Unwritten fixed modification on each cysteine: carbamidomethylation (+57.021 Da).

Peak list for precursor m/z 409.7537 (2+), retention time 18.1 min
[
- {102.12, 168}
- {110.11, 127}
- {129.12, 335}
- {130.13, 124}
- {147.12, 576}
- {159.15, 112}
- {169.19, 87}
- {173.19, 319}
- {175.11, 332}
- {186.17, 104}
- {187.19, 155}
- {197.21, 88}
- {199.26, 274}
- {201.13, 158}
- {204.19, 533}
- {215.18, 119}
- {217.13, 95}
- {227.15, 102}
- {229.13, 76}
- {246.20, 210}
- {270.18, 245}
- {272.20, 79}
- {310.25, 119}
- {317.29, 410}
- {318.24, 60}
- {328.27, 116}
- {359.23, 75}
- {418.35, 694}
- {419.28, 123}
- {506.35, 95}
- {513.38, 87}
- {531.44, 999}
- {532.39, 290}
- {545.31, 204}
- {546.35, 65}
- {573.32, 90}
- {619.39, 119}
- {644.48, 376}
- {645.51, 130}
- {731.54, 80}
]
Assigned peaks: 129.12 y1-H2O | 147.12 y1 or a2 | 175.11 b2 | 186.17 y2-H2O | 187.19 y2-NH3 | 204.19 y2 | 270.18 b3-H2O | 317.29 y3 | 418.35 y4 | 419.28 y4 iso1 | 513.38 y5-H2O | 531.44 y5 | 532.39 y5 iso1 | 644.48 y6 | 645.51 y6 iso1 | 731.54 y7
Best match: SSIITLGK (high)
Formula: C36H67N9O12; Cleavages seen: 6 of 7; Taxon: Nitrosopumilus maritimus; Order not fixed by the main ion series: G7-K8

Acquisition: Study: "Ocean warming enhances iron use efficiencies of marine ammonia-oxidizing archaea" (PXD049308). Source organism: Nitrosopumilus maritimus SCM1. enzyme=trypsin. Which instrument? Orbitrap Fusion. Fragment m/z values are accurate only to about 0.5.